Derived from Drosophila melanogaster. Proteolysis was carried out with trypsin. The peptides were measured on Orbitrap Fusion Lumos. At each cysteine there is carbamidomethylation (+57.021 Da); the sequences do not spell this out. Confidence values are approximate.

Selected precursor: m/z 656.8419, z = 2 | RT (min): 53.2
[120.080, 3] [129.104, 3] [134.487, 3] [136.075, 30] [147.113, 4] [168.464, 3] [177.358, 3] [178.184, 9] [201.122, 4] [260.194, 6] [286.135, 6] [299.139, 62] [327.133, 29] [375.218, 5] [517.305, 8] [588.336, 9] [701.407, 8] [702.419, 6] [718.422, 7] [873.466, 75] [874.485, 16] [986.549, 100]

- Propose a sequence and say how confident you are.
  YYIGDLAAADIK
Reliability: 0.99
Alternative assignments: none close

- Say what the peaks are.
  147.11 y1 | 260.19 y2 | 375.22 y3 | 517.31 y5 | 588.34 y6 | 701.41 y7 | 873.47 y9 | 986.55 y10 | 327.13 b2 | 299.14 a2 | 136.08 imm(Y)

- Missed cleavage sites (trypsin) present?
  No missed cleavages.

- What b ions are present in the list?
  b2.

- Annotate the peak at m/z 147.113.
  m/z 147.113 represents y1, namely the last residue (K), charge 1+.

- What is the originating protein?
  Cytochrome b5 (CG3566-RB, D2NUJ7), residues 77 to 88 (not unique: other genes encoding it, 2).